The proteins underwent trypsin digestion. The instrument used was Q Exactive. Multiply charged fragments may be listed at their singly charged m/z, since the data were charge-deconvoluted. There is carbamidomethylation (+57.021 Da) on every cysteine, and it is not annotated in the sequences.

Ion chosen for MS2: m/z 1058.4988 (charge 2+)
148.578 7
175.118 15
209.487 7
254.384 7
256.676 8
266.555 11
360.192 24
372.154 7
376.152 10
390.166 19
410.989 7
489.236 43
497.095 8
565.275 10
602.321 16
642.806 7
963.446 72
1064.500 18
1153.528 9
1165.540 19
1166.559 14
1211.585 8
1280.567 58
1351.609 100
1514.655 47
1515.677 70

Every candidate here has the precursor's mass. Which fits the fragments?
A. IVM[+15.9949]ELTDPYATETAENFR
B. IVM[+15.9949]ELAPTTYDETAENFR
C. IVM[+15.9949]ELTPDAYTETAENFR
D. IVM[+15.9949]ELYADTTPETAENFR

Answer: D
Matched b and y ions by option: 6 for A, 6 for B, 6 for C and 12 for D.

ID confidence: near certain, 99%
Assignments:
y12	1351.61
y8	963.45
y11	1280.57
y13	1514.66
b4	489.24
b3	360.19
internal-M[+15.9949]EL	390.17
y10	1165.54
y9	1064.50
b5	602.32
y1	175.12
y4	565.28
internal-VM[+15.9949]E	376.15
b10	1153.53
internal-M[+15.9949]EL-H2O	372.15